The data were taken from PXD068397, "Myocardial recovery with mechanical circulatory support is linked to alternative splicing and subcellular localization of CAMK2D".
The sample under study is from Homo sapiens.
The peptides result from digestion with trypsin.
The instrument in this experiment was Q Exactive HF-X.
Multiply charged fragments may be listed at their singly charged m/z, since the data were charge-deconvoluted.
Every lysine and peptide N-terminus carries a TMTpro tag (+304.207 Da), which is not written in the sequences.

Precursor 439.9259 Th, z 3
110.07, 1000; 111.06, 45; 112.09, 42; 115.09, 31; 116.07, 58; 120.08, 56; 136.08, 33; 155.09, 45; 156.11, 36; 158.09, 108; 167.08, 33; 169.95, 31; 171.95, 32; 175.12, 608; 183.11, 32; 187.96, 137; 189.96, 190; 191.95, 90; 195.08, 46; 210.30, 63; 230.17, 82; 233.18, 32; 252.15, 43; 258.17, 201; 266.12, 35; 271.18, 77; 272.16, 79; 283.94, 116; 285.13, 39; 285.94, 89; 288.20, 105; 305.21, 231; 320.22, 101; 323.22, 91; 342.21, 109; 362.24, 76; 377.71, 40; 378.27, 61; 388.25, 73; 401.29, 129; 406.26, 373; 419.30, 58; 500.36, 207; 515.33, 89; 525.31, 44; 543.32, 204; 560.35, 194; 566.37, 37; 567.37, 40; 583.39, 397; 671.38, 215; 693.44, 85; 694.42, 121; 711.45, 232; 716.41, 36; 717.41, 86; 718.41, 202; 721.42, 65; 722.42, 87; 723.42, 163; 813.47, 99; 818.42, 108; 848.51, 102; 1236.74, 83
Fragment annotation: 175.12 y1 +R, 288.20 y2 +L, 401.29 y3 +L, 500.36 y4 +V, 406.26 b1 +T, 543.32 b2 +H, 272.16 b2++, 671.38 b3 +Q, 818.42 b4 +M(ox), 158.09 y1-NH3, 271.18 y2-NH3, 583.39 y5-CH4SO, 711.45 y6-CH4SO, 848.51 y7-CH4SO, 525.31 b2-H2O, 378.27 a1, 515.33 a2, 266.12 HQ internal, 110.07 immonium H, 112.09 immonium R-NH3, 305.21 intact tag
Top candidate: THQM(ox)VLLR (prob. 99%)
Elemental formula: C51[13C]7H101N15[15N]2O15S | Error: -0.0 ppm | Intensity explained: 57% | Bond coverage: 7 of 7 | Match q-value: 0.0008 | Taxon: Homo sapiens | Stretches of unproven order: none